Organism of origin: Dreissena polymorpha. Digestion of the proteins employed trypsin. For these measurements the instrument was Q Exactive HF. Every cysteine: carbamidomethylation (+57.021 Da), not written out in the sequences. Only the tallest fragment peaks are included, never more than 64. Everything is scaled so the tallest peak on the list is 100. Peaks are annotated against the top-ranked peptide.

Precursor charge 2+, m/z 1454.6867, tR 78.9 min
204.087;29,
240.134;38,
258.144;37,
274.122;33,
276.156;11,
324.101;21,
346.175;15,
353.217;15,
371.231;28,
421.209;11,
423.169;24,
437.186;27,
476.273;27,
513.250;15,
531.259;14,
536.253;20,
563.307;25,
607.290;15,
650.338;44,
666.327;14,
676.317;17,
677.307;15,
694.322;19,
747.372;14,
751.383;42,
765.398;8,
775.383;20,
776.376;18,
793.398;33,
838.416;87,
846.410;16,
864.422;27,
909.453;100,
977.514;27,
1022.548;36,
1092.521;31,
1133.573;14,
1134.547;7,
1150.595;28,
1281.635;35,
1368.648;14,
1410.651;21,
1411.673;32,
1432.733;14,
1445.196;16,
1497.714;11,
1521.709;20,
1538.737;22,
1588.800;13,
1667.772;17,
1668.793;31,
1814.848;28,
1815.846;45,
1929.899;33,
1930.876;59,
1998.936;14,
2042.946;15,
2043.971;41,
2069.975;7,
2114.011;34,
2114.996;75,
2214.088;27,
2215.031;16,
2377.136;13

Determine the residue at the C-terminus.
Lysine [K].

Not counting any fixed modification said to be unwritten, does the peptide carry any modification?
Yes, it bears oxidation on M14.

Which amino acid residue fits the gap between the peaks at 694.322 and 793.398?
The difference is 99.076, which corresponds to valine (V), residue mass 99.068.

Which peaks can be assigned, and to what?
276.156 -> y2 +EK, 476.273 -> y4 +SL, 563.307 -> y5 +S, 650.338 -> y6 +S, 751.383 -> y7 +T, 838.416 -> y8 +S, 909.453 -> y9 +A, 1022.548 -> y10 +I, 1150.595 -> y11 +Q, 2215.031 -> y20, 258.144 -> b2 +EK, 371.231 -> b3 +L, 531.259 -> b4 +C, 694.322 -> b5 +Y, 793.398 -> b6 +V, 864.422 -> b7 +A, 977.514 -> b8 +L, 1092.521 -> b9 +D, 1133.573 -> y11-NH3, 240.134 -> b2-H2O, 353.217 -> b3-H2O, 513.250 -> b4-H2O, 676.317 -> b5-H2O, 677.307 -> b5-NH3, 775.383 -> b6-H2O, 776.376 -> b6-NH3, 846.410 -> b7-H2O, 666.327 -> a5, 765.398 -> a6, 274.122 -> internal-LC, 324.101 -> internal-CY, 423.169 -> internal-CYV, 437.186 -> internal-LCY, 536.253 -> internal-LCYV

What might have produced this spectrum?
EKLCYVALDFDQEM(ox)QIASTSSSLEK (99%)